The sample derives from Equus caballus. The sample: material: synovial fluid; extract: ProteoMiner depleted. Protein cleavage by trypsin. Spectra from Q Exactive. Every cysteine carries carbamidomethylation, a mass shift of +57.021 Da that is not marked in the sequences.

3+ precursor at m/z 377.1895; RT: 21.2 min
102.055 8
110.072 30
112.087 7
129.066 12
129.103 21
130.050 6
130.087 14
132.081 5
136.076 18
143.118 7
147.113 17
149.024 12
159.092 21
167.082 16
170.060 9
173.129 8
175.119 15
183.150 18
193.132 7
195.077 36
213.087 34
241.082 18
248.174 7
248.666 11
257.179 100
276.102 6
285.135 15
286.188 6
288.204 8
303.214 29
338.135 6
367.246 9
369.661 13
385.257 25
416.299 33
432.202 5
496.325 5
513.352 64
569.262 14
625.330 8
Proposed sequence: DPM(+15.99)CPLPKR
Match probability: 50%
Alternative assignments: DPM(+15.99)CPPLKR [35%]
These differ by one swap of neighbours.
Neutral mass: 1128.547 Da
Assignments under the best match: 257.179 y4(2+) | 513.352 y4 | 195.077 b2-H2O | 213.087 b2 | 303.214 y2 | 175.119 y1 | 248.666 y4-NH3(2+) | 112.087 imm. R-NH3 | 286.188 y2-NH3 | 496.325 y4-NH3